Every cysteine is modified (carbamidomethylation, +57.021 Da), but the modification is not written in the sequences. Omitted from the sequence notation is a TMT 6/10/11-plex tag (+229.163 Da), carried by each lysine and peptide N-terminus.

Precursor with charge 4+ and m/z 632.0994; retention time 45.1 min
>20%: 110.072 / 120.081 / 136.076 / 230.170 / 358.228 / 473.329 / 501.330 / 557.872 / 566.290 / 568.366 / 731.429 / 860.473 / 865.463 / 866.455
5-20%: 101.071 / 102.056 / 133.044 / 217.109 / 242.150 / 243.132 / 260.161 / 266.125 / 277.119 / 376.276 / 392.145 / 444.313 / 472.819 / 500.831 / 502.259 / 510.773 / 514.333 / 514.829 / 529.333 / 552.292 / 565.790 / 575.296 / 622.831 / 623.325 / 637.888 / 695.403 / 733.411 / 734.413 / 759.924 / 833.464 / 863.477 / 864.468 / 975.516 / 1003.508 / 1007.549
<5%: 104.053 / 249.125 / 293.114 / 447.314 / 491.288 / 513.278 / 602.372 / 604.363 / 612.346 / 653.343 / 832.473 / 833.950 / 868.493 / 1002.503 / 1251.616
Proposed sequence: QPLYEFEDCLGGGKPK
Probability correct: 99%
Modifications: only the fixed ones; Molecular formula: C106[13C]12H184N23[15N]3O32S; Calculated monoisotopic mass: 2524.3604 Da; Protein: Ubiquitin-like modifier-activating enzyme ATG7 (Atg7, Q641Y5); Observed mass: 2524.368 Da
Assigned peaks: 101.071 is immonium Q; 102.056 is immonium E; 120.081 is immonium F; 133.044 is immonium C(cam); 136.076 is immonium Y; 230.170 is intact tag; 249.125 is int. EF-CO; 277.119 is int. EF; 293.114 is int. YE; 358.228 is b1; 376.276 is y1; 392.145 is int. FED; 444.313 is y4++; 472.819 is y5++; 473.329 is y2; 501.330 is y6++; 529.333 is int. GGGK; 557.872 is y7++; 568.366 is b3; 637.888 is y8++; 653.343 is y13+++; 695.403 is y9++; 731.429 is b4; 759.924 is y10++; 832.473 is a5; 833.464 is y11++; 860.473 is b5; 1007.549 is b6; 1251.616 is b8

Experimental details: The sample under study is from Rattus norvegicus. The sample: material: adenohypophysis; multiplexed conditions: negative control and GnRH (gonadorelin) treated. The peptides result from digestion with trypsin. MS/MS on Q Exactive HF, fragmentation by HCD.